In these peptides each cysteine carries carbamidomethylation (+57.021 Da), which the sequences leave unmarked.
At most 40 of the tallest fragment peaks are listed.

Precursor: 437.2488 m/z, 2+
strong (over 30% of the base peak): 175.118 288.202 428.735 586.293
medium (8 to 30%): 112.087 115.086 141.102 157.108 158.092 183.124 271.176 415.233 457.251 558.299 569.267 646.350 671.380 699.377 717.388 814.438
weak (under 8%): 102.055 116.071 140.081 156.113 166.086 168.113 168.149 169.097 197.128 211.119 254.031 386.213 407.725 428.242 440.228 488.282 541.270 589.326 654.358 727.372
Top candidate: RAGTAELR
Match probability: 99%
Competing matches: none in contention
PTMs: none
Bonds covered: 7 of 7
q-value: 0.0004
Measured neutral mass: 872.483 Da
Order not fixed by the main ion series: none
Labelled peaks: 102.055 (immonium E) | 112.087 (immonium R-17) | 157.108 (y1-18) | 158.092 (y1-17) | 175.118 (y1) | 211.119 (b2-17) | 271.176 (y2-17) | 288.202 (y2) | 386.213 (b4) | 428.242 (precursor-18^2+) | 428.735 (precursor-17^2+) | 440.228 (b5-17) | 457.251 (b5) | 488.282 (y4) | 558.299 (a6) | 569.267 (b6-17) | 586.293 (b6) | 589.326 (y5) | 646.350 (y6) | 671.380 (a7) | 699.377 (b7) | 717.388 (y7)

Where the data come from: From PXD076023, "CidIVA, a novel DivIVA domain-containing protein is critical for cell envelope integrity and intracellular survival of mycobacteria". FLAG immunoprecipitation from cell lysates; reduction with TCEP, alkylation with iodoacetamide, trypsin digestion 16 h at 37 °C, C18 cleanup; LC-MS/MS on Orbitrap, Proteome Discoverer results. The sample: organism: Mycobacterium smegmatis; material: cell lysate immunoprecipitate; treatment: anti-FLAG pull-down; time: 12 h growth. Digested with trypsin. Precursors were fragmented using HCD; instrument: orbitrap.